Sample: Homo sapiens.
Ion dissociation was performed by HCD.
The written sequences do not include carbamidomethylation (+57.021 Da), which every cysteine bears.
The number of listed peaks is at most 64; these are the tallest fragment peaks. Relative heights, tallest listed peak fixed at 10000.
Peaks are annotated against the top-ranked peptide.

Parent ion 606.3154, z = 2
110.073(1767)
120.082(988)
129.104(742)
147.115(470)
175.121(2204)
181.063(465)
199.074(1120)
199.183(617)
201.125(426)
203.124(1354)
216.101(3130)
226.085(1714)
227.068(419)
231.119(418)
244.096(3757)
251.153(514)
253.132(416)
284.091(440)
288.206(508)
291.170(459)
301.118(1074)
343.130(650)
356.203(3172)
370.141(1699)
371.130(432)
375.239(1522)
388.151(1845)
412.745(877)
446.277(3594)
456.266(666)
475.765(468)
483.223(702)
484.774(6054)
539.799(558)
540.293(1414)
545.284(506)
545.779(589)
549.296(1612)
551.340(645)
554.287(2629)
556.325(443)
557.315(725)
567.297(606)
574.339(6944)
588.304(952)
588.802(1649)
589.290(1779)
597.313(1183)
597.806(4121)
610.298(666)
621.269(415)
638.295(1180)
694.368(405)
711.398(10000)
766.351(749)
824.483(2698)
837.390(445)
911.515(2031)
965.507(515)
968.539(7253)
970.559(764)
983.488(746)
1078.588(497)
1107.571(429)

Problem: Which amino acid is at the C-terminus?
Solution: R, that is, arginine.

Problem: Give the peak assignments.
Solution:
m/z 175.121: y1+
m/z 288.206: y2+
m/z 375.239: y3+
m/z 446.277: y4+
m/z 574.339: y5+
m/z 711.398: y6+
m/z 356.203: y6++
m/z 824.483: y7+
m/z 412.745: y7++
m/z 911.515: y8+
m/z 456.266: y8++
m/z 968.539: y9+
m/z 484.774: y9++
m/z 549.296: y10++
m/z 244.096: b2+
m/z 301.118: b3+
m/z 388.151: b4+
m/z 638.295: b6+
m/z 766.351: b7+
m/z 837.390: b8+
m/z 556.325: y5-H2O+
m/z 557.315: y5-NH3+
m/z 694.368: y6-NH3+
m/z 475.765: y9-H2O++
m/z 540.293: y10-H2O++
m/z 226.085: b2-H2O+
m/z 227.068: b2-NH3+
m/z 284.091: b3-NH3+
m/z 370.141: b4-H2O+
m/z 483.223: b5-H2O+
m/z 621.269: b6-NH3+
m/z 216.101: a2+
m/z 610.298: a6+
m/z 597.313: prec-H2O++
m/z 597.806: prec-NH3++
m/z 201.125: int(SL)
m/z 251.153: int(LH)
m/z 110.073: H immonium

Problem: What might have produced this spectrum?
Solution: NEGSLHQASLR - 0.99

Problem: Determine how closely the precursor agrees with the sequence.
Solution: Theoretical m/z 606.3100; mass error +8.9 ppm.

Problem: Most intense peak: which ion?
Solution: The m/z 711.398 peak is y6+, meaning the last 6 residues (HQASLR), charge 1+.